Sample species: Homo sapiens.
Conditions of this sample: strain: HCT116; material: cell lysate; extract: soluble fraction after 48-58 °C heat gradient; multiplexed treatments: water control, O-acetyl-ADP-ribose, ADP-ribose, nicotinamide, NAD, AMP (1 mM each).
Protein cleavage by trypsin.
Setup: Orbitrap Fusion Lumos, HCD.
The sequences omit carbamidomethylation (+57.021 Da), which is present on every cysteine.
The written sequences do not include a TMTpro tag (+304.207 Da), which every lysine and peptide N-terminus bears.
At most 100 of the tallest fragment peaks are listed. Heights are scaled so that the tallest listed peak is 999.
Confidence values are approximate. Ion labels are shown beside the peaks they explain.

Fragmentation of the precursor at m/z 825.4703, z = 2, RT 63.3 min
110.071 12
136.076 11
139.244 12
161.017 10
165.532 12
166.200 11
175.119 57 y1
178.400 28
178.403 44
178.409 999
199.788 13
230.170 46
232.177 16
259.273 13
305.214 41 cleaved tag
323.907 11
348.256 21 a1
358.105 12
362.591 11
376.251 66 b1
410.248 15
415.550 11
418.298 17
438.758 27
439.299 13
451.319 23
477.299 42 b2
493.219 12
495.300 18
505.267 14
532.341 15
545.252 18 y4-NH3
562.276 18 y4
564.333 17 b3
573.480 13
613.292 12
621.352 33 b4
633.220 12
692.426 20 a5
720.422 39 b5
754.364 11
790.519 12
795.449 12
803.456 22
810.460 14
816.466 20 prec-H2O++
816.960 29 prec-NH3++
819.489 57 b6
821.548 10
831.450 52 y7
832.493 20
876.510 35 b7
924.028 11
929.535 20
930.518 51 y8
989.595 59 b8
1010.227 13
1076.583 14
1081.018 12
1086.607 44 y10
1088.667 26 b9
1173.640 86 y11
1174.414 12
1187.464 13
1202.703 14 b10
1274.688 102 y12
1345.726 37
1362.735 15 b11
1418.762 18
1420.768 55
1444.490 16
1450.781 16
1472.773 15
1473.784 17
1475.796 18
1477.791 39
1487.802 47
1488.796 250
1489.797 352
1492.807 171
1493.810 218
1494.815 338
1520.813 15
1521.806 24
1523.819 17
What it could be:
1. ATSGVVGLVNCLR 99%
Monoisotopic mass: 1648.9255 Da; Precursor mass error: +0.3 ppm; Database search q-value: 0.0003; Source protein: Fatty acid synthase (FASN, P49327); Residues: 1449-1461; Taxon: Homo sapiens; Observed mass: 1648.926 Da